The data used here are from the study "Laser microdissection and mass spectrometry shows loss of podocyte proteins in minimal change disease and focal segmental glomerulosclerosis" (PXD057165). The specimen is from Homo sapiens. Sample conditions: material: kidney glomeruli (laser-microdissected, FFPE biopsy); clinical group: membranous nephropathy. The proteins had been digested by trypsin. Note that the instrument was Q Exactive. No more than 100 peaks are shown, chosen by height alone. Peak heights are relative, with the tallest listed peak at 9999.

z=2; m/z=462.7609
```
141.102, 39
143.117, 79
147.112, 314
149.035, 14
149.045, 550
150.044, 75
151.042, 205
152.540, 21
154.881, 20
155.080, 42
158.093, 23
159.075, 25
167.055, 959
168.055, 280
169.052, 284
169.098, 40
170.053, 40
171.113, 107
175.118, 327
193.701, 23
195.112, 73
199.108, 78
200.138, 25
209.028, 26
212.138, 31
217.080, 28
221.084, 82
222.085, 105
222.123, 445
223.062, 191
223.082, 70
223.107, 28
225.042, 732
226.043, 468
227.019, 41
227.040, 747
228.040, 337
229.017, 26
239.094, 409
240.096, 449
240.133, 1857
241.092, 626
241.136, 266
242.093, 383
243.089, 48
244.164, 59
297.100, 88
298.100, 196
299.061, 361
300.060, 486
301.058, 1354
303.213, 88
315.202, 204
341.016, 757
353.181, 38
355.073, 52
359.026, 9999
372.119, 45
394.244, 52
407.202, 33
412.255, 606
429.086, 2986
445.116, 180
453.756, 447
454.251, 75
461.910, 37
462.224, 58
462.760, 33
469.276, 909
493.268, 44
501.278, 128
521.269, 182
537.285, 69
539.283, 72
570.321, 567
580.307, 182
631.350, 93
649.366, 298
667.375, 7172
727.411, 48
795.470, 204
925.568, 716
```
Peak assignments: y(1) 147.112, y(2)-H2O 200.138, b(2)-H2O 240.133, b(2)-H2O 13C 241.136, y(3) 315.202, int PTGP 353.181, y(4)-H2O 394.244, y(4) 412.255, precursor-H2O++ 453.756, precursor-NH3++ 454.251, precursor++ 462.760, y(5) 469.276, int PTGPPA 521.269, y(6) 570.321, y(7)-H2O 649.366, y(7) 667.375, y(8) 795.470
ID: EKPTGPPAK (confidence 0.99)
Modified residues: none
Molecular formula: C41H69N11O13
Calculated monoisotopic mass: 923.5076 Da
Precursor mass error: -0.4 ppm
Share of listed intensity explained: 33%
Bond coverage: 7 of 8
Source protein: Allograft inflammatory factor 1 (AIF1, P55008)
Protein's organism: Homo sapiens
Neutral mass: 923.507 Da
Residues whose order the peaks leave open: P7-A8